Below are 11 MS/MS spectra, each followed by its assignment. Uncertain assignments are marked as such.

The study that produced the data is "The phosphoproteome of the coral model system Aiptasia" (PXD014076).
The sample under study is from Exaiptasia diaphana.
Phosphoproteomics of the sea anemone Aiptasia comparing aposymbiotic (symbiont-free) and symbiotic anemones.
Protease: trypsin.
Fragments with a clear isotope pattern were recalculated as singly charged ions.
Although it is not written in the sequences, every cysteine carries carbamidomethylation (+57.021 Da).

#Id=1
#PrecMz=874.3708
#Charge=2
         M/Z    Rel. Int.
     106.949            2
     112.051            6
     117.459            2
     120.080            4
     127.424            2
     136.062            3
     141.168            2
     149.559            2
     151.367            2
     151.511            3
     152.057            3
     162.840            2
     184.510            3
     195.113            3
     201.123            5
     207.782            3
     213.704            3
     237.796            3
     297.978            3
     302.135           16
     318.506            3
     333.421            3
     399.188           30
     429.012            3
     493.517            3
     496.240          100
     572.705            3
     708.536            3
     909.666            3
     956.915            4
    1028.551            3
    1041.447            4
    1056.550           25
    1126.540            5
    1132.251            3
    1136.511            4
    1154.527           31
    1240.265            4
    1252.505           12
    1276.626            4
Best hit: unassigned
Neutral mass: 1746.727 Da

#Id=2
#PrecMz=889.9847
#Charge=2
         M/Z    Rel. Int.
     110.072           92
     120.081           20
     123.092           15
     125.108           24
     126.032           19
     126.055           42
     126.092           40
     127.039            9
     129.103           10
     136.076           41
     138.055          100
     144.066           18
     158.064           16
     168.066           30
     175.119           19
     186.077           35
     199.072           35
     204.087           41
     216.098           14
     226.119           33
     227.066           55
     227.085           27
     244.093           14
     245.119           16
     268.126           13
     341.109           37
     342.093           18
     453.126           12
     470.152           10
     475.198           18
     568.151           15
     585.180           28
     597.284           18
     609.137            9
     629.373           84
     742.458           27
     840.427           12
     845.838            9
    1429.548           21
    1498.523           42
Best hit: unassigned
Neutral mass: 1777.955 Da

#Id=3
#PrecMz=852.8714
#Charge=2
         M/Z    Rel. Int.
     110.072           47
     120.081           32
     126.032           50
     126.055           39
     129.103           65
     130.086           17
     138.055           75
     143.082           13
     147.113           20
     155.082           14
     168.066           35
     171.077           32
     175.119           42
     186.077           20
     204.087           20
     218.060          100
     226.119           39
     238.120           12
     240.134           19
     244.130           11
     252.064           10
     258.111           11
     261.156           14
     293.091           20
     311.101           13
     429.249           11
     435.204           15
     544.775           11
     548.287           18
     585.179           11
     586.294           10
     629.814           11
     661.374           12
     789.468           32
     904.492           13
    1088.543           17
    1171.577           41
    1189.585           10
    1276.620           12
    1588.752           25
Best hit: GCLSTS[+79.9663]DDKIIMER 0.98
Molecular formula: C65H114N19O28PS2
Error: +1.3 ppm
Cleavages seen: 7 of 13
Source protein: DUF4706 domain-containing protein (A0A913WP52)
Neutral mass: 1703.728 Da
Annotation: y(1) = 175.119, b(2) = 218.060, y(3) = 435.204, y(9)-H3PO4(2+) = 544.775, y(4) = 548.287, y(5) = 661.374, y(6) = 789.468, y(7) = 904.492, y(9)-H3PO4 = 1088.543, y(10)-H3PO4 = 1189.585, y(11)-H3PO4 = 1276.620

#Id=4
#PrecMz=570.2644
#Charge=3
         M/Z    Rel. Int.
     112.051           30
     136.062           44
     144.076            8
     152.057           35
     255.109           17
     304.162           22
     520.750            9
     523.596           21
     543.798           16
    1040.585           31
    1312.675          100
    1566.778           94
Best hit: TS[+79.9663]QPEPSIIEKDER 0.35; or T[+79.9663]SQPEPSIIEKDER 0.25; or anything else 0.40
Localization is not certain.
Neutral mass: 1707.771 Da
Annotation (top candidate): y(2) = 304.162, y(9)(2+) = 543.798, y(11) = 1312.675

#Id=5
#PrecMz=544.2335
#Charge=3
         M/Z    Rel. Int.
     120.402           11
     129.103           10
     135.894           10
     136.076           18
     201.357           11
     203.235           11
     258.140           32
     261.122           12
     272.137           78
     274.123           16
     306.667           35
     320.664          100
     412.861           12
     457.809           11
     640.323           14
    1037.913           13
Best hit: no confident match
Neutral mass: 1629.679 Da

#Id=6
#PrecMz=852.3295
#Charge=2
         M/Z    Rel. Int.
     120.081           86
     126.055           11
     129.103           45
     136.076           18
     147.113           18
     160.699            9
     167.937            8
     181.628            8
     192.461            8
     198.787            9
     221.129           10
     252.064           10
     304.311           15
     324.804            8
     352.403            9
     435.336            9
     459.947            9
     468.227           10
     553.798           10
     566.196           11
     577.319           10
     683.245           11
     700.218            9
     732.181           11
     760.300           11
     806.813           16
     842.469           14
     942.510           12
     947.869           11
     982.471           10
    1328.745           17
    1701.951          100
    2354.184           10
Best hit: no reliable match
Neutral mass: 1702.644 Da

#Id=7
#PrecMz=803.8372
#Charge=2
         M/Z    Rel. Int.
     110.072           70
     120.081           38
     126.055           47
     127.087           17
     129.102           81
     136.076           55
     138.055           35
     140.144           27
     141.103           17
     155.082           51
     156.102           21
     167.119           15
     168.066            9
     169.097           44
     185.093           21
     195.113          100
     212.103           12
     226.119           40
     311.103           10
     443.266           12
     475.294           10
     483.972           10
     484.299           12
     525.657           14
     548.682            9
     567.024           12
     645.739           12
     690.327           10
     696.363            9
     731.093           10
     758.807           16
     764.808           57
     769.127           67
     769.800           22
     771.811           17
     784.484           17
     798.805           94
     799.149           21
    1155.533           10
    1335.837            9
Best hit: unidentified
Neutral mass: 1605.660 Da

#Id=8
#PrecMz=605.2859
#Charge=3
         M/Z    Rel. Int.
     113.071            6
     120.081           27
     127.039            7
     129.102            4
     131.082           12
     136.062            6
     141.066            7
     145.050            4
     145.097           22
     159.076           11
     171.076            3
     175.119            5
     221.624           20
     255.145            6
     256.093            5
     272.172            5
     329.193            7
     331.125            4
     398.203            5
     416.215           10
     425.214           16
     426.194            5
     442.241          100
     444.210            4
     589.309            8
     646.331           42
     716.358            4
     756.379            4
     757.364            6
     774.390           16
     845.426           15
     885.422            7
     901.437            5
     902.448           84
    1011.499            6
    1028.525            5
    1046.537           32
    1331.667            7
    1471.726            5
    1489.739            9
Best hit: none found
Neutral mass: 1812.836 Da

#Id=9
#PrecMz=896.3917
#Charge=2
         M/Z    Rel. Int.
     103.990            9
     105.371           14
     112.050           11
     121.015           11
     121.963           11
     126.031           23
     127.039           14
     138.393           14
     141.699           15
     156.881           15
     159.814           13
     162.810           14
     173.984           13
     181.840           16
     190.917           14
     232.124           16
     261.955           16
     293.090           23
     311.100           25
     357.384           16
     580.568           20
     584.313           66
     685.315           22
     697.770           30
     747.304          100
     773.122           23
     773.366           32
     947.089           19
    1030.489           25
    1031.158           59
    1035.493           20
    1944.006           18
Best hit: not identified
Neutral mass: 1790.769 Da

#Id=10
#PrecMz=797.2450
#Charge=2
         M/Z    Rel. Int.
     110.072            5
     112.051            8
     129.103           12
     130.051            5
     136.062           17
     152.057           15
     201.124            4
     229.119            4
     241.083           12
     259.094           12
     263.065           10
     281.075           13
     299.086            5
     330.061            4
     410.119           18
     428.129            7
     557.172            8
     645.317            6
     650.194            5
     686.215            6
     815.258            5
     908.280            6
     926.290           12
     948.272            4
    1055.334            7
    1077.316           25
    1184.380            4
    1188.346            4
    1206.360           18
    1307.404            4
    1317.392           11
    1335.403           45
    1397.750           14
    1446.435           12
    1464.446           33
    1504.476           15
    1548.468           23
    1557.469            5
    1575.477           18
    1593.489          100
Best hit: EDLNCT[+79.9663]CS[+79.9663]FCK 0.35; or anything else 0.65
Neutral mass: 1592.475 Da
Annotation: y(1)-H2O = 129.103, y(10)-H2O = 1446.435, y(10) = 1464.446, p = 1593.489

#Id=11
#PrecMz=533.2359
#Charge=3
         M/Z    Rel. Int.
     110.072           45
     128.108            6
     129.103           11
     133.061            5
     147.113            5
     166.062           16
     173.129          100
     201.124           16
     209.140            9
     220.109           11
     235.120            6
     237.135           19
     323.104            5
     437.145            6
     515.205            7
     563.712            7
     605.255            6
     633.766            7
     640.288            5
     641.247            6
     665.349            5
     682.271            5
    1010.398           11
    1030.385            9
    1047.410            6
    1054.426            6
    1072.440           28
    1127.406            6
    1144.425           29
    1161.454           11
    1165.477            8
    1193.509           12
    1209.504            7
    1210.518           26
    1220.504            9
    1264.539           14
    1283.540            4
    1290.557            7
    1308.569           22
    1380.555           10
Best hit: unidentified
Neutral mass: 1596.686 Da